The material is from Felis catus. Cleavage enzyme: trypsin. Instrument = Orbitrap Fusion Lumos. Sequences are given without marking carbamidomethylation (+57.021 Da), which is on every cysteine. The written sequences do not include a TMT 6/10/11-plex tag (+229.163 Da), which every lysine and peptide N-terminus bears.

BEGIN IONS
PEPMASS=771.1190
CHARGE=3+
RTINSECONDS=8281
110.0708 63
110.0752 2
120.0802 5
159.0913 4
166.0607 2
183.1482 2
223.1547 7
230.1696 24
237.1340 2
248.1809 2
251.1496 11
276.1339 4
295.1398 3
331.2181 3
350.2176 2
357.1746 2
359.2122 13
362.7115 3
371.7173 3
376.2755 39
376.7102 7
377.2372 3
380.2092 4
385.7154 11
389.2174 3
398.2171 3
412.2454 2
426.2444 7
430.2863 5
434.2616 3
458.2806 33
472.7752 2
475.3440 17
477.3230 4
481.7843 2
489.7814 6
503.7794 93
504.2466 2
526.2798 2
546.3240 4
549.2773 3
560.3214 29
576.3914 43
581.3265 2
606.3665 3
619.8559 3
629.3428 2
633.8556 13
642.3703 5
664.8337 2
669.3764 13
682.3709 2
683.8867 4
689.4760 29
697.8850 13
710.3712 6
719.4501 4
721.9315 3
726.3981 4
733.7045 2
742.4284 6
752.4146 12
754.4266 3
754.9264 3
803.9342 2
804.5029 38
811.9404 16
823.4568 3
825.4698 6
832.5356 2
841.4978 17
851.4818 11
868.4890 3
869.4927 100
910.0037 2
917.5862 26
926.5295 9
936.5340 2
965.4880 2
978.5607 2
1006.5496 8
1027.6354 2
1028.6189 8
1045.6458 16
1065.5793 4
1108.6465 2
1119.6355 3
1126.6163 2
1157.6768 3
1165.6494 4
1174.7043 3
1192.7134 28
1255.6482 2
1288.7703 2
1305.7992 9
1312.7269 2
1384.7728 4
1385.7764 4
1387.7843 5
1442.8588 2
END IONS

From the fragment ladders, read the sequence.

The neutral mass of the precursor (m/z 771.1190, 3+) is 2310.335 Da.

We read the y series from the C-terminus, starting from water plus a proton (19.018):
y1 376.2755: +357.2577 = K(+229.16)
y2 475.3440: +99.0685 = V
y3 576.3914: +101.0474 = T
y4 689.4760: +113.0846 = L/I
y5 804.5029: +115.0269 = D
y6 917.5862: +113.0833 = L/I
y7 1045.6458: +128.0596 = Q
y8 1192.7134: +147.0676 = F
y9 1305.7992: +113.0858 = L/I
y10 1442.8588: +137.0596 = H
Beyond the last y ion, up to the whole peptide (MH+): 868.48 = an unassigned stretch

Reading the b ions from the N-terminus, with a proton (1.007) as the start:
b1 359.2122: +358.2049 = E with the terminal +229.16
b2 458.2806: +99.0684 = V
b4 669.3764: +211.0958 = perhaps N + P (order unknown)
b6 869.4927: +200.1163 = perhaps L/I + S, or T + V (order unknown)
b7 1006.5496: +137.0569 = H
b8 1119.6355: +113.0859 = L/I

Together the steps give EV[211.0958 Da][200.1163 Da]HLFQLDLTVK, with each open stretch written as its mass. I and L are not distinguished.

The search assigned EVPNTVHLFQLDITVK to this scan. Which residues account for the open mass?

- PN: calculated 211.096, observed 211.0958
- TV: calculated 200.116, observed 200.1163
Total: 2310.335 Da calculated, 2310.335 Da from the precursor.

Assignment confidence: almost certain
Annotated peaks:
imm H 110.0708
imm F 120.0802
int HL-CO 223.1547
whole tag 230.1696
int VH 237.1340
int HL 251.1496
int FQ 276.1339
a1+ 331.2181
int VHL 350.2176
int QLD 357.1746
b1+ 359.2122
y1+ 376.2755
int LFQ 389.2174
int HLF 398.2171
a2+ 430.2863
b2+ 458.2806
y2+ 475.3440
b7++ 503.7794
int FQLD 504.2466
int HLFQ 526.2798
int PNTVH 549.2773
b8++ 560.3214
y3+ 576.3914
b9++ 633.8556
b4+ 669.3764
y4+ 689.4760
b10++ 697.8850
y10++ 721.9315
b5-H2O+ 752.4146
b11++ 754.4266
b11++ M+1 754.9264
y5+ 804.5029
b12++ 811.9404
a6+ 841.4978
b6-H2O+ 851.4818
b13++ 868.4890
b6+ 869.4927
b14-H2O++ 910.0037
y6+ 917.5862
a7+ 978.5607
b7+ 1006.5496
y7-H2O+ 1027.6354
y7-NH3+ 1028.6189
y7+ 1045.6458
b8+ 1119.6355
y8-H2O+ 1174.7043
y8+ 1192.7134
y9-NH3+ 1288.7703
y9+ 1305.7992
y10+ 1442.8588